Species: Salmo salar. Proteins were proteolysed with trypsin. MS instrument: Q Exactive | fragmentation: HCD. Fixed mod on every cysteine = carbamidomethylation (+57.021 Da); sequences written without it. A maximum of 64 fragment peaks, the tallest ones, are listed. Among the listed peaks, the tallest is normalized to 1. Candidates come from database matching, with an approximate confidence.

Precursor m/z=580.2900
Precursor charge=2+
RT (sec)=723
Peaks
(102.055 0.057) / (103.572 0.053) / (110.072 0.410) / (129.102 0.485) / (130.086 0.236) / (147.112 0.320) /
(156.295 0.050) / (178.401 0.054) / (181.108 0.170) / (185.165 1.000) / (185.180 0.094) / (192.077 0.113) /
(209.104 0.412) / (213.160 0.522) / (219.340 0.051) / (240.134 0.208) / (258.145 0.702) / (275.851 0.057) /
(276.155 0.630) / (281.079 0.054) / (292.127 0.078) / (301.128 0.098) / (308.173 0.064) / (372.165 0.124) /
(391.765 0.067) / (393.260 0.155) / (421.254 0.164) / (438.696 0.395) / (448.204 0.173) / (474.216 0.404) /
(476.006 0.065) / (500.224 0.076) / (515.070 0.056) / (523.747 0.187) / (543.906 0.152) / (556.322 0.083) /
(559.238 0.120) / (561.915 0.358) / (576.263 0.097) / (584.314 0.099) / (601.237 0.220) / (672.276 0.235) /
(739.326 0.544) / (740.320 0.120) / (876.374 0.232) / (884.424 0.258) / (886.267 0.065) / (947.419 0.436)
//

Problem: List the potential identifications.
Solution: IVAHYQGDEK
Confidence: 0.99
Close rivals: -

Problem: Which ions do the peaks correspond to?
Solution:
mz,ion
185.165,a2
258.145,y2-H2O
276.155,y2
739.326,y6
213.160,b2
129.102,y1-H2O
947.419,y8
209.104,internal AH
110.072,imm. H
474.216,y8²⁺
438.696,y7²⁺
147.112,y1
884.424,b8
130.086,y1-NH3
876.374,y7
523.747,y9²⁺
448.204,y4
181.108,internal AH-CO
421.254,b4
393.260,a4
372.165,internal AHY
559.238,y5-NH3
584.314,b5
301.128,internal HY
576.263,y5
556.322,a5
292.127,internal YQ
500.224,internal AHYQ
308.173,internal VAH
102.055,imm. E

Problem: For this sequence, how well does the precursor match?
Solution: The mass error is -1.3 ppm, as the calculated m/z is 580.2907.